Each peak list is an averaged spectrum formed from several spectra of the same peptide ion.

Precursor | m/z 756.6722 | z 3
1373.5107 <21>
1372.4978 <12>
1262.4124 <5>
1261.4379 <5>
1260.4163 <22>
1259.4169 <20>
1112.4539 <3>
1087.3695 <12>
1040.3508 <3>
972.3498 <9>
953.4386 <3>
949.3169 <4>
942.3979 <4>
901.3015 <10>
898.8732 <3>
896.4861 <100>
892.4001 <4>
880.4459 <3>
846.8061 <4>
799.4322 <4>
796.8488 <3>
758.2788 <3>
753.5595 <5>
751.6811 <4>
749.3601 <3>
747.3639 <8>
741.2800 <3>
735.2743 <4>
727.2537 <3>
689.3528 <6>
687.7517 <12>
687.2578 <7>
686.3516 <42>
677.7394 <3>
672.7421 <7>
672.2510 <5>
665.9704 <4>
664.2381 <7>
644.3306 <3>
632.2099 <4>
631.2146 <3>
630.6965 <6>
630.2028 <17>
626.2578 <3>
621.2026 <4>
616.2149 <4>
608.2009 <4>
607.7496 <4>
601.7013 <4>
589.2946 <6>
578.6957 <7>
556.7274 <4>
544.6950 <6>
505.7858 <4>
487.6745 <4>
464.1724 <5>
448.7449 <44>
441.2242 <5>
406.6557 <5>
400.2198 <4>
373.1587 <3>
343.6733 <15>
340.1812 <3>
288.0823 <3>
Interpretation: HMIEDDC(cam)ADN(deam)GIPLPNVNSR
Assignment confidence: firm
Theoretical neutral mass: 2266.9947 Da
Share of listed intensity explained: 63%
Bond coverage: 11 of 19
Stretches of unproven order: H1-D5, N16-R20
What each peak is: DN(deam)G internal (288.08), y6²⁺ (343.67), y7²⁺ (400.22), y8²⁺ (448.74), y5 (589.29), b10²⁺ (601.70), b11-H2O²⁺ (621.20), b5 (626.26), b11²⁺ (630.20), b11²⁺ iso1 (630.70), b12-H2O²⁺ (677.74), y6 (686.35), b13²⁺ (735.27), b6 (741.28), y7 (799.43), y8 (896.49), b7 (901.30), b8 (972.35), b9 (1087.37), b11 (1259.42), b11 iso1 (1260.42), b11 iso2 (1261.44), b12 (1372.50)

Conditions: The sample comes from Zea mays. Fragmentation | CID.